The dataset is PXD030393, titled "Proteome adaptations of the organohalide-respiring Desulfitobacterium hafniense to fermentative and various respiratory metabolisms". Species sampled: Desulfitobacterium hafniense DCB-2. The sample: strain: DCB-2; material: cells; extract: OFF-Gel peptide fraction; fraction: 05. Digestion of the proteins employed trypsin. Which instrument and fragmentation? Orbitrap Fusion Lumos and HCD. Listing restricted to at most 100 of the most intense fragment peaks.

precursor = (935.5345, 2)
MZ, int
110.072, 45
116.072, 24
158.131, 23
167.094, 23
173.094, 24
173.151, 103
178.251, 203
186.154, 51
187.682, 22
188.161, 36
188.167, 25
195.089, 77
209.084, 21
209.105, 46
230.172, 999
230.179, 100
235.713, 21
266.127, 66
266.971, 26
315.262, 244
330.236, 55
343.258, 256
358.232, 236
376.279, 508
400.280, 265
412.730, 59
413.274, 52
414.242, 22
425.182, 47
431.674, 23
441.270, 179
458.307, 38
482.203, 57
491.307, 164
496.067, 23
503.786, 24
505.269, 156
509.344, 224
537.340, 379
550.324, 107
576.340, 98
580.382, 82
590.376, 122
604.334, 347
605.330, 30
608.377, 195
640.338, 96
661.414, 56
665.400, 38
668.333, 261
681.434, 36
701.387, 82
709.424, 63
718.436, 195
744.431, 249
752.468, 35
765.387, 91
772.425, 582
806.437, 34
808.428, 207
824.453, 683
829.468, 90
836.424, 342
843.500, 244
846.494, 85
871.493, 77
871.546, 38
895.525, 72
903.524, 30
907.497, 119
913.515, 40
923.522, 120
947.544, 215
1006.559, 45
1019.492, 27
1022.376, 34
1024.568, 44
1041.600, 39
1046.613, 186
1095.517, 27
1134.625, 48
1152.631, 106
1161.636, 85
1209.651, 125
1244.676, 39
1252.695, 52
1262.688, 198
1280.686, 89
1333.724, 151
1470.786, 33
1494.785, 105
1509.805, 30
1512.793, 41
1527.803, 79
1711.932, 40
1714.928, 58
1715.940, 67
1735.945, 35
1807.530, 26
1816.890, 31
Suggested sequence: [TMT6plex]-IGHATDVTQGAVDK[TMT6plex]
How sure: near certain
Modifications: a TMT 6/10/11-plex tag on the N-terminus and a TMT 6/10/11-plex tag on K14; Calculated monoisotopic mass: 1869.0362 Da; Explained intensity: 58%; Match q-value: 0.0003; From protein: Methyl-accepting chemotaxis sensory transducer (Dhaf_1610, B8FPD3); Protein positions: 367-380; Neutral mass: 1869.054 Da
Peak identities: 110.072 -> imm H, 167.094 -> internal-GH-CO, 173.094 -> internal-AT, 195.089 -> internal-GH, 209.105 -> internal-HA, 230.172 -> cleaved tag, 266.127 -> internal-GHA, 315.262 -> a1, 343.258 -> b1, 376.279 -> y1, 400.280 -> b2, 425.182 -> internal-HATD, 491.307 -> y2, 503.786 -> b8-H2O^2+, 509.344 -> a3, 537.340 -> b3, 580.382 -> a4, 590.376 -> y3, 605.330 -> b10^2+, 608.377 -> b4, 661.414 -> y4, 681.434 -> a5, 709.424 -> b5, 718.436 -> y5, 806.437 -> b6-H2O, 824.453 -> b6, 829.468 -> y6-NH3, 846.494 -> y6, 895.525 -> a7, 923.522 -> b7, 947.544 -> y7, 1006.559 -> b8-H2O, 1024.568 -> b8, 1046.613 -> y8, 1134.625 -> b9-H2O, 1152.631 -> b9, 1161.636 -> y9, 1209.651 -> b10, 1244.676 -> y10-H2O, 1252.695 -> a11, 1262.688 -> y10, 1280.686 -> b11, 1333.724 -> y11, 1470.786 -> y12, 1494.785 -> b13, 1509.805 -> y13-H2O, 1527.803 -> y13